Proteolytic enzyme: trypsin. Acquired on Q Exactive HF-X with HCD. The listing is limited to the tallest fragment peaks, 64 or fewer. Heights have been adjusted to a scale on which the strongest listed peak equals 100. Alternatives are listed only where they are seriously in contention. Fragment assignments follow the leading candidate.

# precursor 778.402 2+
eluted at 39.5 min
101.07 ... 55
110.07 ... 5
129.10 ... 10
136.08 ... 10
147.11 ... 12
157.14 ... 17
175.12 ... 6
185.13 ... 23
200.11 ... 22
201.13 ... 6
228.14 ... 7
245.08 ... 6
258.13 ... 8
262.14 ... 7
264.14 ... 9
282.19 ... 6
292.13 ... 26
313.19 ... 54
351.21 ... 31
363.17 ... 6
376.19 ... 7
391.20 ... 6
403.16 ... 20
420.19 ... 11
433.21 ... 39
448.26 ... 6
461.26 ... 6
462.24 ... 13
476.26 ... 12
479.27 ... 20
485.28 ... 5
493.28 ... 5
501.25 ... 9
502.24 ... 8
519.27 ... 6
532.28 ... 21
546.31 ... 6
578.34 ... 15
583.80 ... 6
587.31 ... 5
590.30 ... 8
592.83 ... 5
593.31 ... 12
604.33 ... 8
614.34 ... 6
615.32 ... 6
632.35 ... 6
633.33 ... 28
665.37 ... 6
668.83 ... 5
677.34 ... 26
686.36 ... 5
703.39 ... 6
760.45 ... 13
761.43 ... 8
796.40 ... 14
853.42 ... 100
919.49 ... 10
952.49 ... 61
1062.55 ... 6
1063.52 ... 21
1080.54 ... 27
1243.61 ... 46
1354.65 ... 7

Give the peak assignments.
101.07 = imm. Q, 129.10 = y1-H2O, 136.08 = imm. Y, 147.11 = y1, 157.14 = a2, 185.13 = b2, 200.11 = int. AQ, 201.13 = int. TV, 228.14 = int. QV, 262.14 = y2, 264.14 = int. QY-CO, 292.13 = int. QY, 313.19 = b3, 363.17 = int. AQY, 376.19 = y3, 391.20 = int. YQV, 420.19 = int. QYQ, 433.21 = y4, 448.26 = a4, 476.26 = b4, 519.27 = int. QYQV, 532.28 = y5, 615.32 = y6-H2O, 633.33 = y6, 677.34 = y12-H2O++, 686.36 = b6-NH3, 703.39 = b6, 796.40 = y7, 853.42 = y8, 952.49 = y9, 1062.55 = y10-H2O, 1063.52 = y10-NH3, 1080.54 = y10, 1243.61 = y11, 1354.65 = y12-NH3

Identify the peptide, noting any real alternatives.
- IAQYQVGYTVGNDK 0.99

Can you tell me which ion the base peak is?
The ion at m/z 853.42 is y8, corresponding to the last 8 residues (GYTVGNDK), charge 1+.

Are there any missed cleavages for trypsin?
There are none.